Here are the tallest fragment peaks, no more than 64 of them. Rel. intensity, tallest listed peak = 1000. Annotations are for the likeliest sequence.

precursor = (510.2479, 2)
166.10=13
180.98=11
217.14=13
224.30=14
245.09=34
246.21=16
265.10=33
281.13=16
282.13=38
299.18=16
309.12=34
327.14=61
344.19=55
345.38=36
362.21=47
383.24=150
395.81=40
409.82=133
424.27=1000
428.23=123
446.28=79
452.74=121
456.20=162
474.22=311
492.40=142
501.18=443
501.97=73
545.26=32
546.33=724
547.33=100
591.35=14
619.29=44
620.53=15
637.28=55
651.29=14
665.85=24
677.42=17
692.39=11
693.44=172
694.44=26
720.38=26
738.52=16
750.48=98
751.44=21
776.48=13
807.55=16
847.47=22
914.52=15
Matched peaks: y2 (282.13), y3 (383.24), y4 (546.33), y5 (693.44), y6 (750.48), y7 (847.47), y7 2+ (424.27), y8 2+ (452.74), b4 (327.14), b5 (474.22), b6 (637.28), b4-H2O (309.12), b5-H2O (456.20), b6-H2O (619.29), b7-H2O (720.38), a5 (446.28), prec-H2O 2+ (501.18), y4 M+1 (547.33), y5 M+1 (694.44), y6 M+1 (751.44)
Best candidate: DGPGFYTTR(+6.02)
How sure: 0.99
Modifications: a heavy SILAC label on R9 | Monoisotopic mass: 1018.4815 Da | Backbone bonds with an ion: 7 of 8 | Species: Homo sapiens | Order taken from the database: T8-R9

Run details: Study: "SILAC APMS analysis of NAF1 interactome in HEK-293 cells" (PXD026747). The biological material was derived from Homo sapiens. Conditions of this sample: strain: Flp-In T-REx 293; material: cells; time: 3 h induction. The proteins had been digested by trypsin. Acquired on LTQ Orbitrap Elite. Expect fragment mass errors of up to 0.5 m/z.